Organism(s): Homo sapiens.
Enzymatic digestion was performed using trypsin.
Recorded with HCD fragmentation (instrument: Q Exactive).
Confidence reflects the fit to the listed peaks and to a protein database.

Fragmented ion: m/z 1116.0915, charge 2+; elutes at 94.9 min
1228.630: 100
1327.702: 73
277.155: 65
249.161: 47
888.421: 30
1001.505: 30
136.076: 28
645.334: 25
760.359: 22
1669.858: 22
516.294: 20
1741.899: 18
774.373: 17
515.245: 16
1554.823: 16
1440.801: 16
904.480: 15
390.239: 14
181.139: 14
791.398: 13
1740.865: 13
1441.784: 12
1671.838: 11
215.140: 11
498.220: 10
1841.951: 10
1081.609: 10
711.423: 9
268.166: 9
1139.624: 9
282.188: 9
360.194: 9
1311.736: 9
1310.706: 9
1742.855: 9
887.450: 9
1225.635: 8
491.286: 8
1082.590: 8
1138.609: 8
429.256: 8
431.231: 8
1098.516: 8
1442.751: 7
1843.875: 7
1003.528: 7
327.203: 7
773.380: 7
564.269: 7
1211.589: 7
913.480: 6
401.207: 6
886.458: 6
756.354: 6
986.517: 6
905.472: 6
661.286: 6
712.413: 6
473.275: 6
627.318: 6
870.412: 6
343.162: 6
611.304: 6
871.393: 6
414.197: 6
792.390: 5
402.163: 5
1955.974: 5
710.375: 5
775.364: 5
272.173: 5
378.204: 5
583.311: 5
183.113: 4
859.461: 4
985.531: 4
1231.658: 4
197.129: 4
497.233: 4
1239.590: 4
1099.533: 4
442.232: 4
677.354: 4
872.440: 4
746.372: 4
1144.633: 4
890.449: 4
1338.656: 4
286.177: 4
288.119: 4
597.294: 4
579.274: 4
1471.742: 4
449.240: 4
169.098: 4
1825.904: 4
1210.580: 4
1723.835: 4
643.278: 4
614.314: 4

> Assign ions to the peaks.
181.139 (y1 +R(+6)); 282.188 (y2 +T); 429.256 (y3 +F); 516.294 (y4 +S); 645.334 (y5 +E); 760.359 (y6 +D); 888.421 (y7 +Q); 1001.505 (y8 +L); 1228.630 (y10 +LN); 1327.702 (y11 +V); 1440.801 (y12 +L); 1554.823 (y13 +N); 1669.858 (y14 +D); 1841.951 (y16 +TA); 277.155 (b2 +IY); 390.239 (b3 +L); 491.286 (b4 +T); 677.354 (b6 +AD); 791.398 (b7 +N); 904.480 (b8 +L); 627.318 (y5-H2O); 870.412 (y7-H2O); 871.393 (y7-NH3); 1098.516 (y9-NH3); 1211.589 (y10-NH3); 473.275 (b4-H2O); 773.380 (b7-H2O); 774.373 (b7-NH3); 887.450 (b8-NH3); 985.531 (b9-H2O); 986.517 (b9-NH3); 249.161 (a2); 197.129 (int LT-H2O); 215.140 (int LT); 268.166 (int LTA-H2O); 286.177 (int LTA); 288.119 (int TAD); 327.203 (int NLV); 343.162 (int DNL); 360.194 (int YLT-H2O); 378.204 (int YLT); 401.207 (int LTAD); 402.163 (int TADN); 414.197 (int ADNL); 442.232 (int DNLV); 449.240 (int YLTA); 136.076 (immonium Y)

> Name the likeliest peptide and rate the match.
IYLTADNLVLNLQDESFTR(+6)
Probability correct: 0.99
Other possibilities: none

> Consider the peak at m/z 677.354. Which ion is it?
m/z 677.354 is due to b6, that is, the first 6 residues (IYLTAD), charge 1+.

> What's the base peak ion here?
Assignment for m/z 1228.630: y10, i.e. the last 10 residues (LNLQDESFTR), charge 1+.

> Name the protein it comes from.
Prohibitin-2 (PHB2, Q99623), residues 271 to 289.

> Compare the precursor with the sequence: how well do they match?
With a calculated m/z of 1116.0861, the error comes to +4.8 ppm.